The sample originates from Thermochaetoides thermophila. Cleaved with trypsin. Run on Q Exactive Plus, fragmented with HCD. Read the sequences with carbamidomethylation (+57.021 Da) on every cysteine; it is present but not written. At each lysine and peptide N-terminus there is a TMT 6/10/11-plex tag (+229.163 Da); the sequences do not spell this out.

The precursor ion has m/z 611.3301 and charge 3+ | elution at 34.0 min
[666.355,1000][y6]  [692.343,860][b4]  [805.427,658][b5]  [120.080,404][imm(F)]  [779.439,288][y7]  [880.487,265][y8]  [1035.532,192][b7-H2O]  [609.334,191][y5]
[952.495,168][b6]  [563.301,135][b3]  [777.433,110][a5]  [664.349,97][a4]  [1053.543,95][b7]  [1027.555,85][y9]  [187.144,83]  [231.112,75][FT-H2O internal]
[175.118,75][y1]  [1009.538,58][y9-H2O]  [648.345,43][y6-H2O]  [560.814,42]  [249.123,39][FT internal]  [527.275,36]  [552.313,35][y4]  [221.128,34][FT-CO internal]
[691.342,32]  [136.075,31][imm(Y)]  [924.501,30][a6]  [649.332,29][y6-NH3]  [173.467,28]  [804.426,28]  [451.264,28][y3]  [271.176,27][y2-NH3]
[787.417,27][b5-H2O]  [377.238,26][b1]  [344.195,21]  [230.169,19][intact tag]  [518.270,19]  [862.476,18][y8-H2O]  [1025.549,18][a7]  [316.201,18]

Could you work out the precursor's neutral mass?
The expression (m/z − 1.00728) × 3 evaluates to 1830.968 Da.

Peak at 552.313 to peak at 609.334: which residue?
Gap of 57.021 observed, consistent with residue mass 57.021 for glycine (G).

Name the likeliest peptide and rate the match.
* FGEEIFTIGGTYLR [99%]

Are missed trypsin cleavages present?
Zero.

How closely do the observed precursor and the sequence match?
Using the theoretical m/z of 611.3312, one obtains an error of -1.9 ppm.

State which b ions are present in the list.
b1, b3, b4, b5, b6 and b7.

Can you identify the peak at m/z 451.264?
Peak m/z 451.264 -> y3: the last 3 residues (YLR), charge 1+.